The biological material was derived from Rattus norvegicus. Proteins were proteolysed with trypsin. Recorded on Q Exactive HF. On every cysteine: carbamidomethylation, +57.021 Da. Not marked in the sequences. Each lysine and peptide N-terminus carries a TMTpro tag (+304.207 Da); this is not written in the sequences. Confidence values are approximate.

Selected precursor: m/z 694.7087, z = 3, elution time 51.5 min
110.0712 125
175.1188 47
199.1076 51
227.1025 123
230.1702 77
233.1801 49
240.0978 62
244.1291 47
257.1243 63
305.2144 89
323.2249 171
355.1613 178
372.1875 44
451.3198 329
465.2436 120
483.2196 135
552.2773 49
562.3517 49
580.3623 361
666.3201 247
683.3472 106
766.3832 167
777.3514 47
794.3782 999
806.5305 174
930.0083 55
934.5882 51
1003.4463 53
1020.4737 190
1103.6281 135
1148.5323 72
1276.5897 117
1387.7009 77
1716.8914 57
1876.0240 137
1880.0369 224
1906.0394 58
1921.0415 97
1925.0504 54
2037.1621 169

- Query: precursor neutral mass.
  2081.104 Da, which is the difference m/z − 1.00728 multiplied by 3.

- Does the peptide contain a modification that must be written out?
  No, none to report.

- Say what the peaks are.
  internal PE-CO 199.1076
internal PE 227.1025
internal QQ 257.1243
intact tag 305.2144
internal QPE 355.1613
y1 451.3198
b1 465.2436
internal QPEQ 483.2196
b2 552.2773
y2-H2O 562.3517
y2 580.3623
b3 666.3201
a4 766.3832
b4-NH3 777.3514
b4 794.3782
y4 806.5305
y5 934.5882
b6-NH3 1003.4463
b6 1020.4737
b7 1148.5323
b8 1276.5897

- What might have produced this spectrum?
  CSNQPEQQILEK
ID confidence: confident, 99%

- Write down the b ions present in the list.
  b1, b2, b3, b4, b6, b7 and b8.

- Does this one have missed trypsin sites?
  None.

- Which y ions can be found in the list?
  y1, y2, y4 and y5.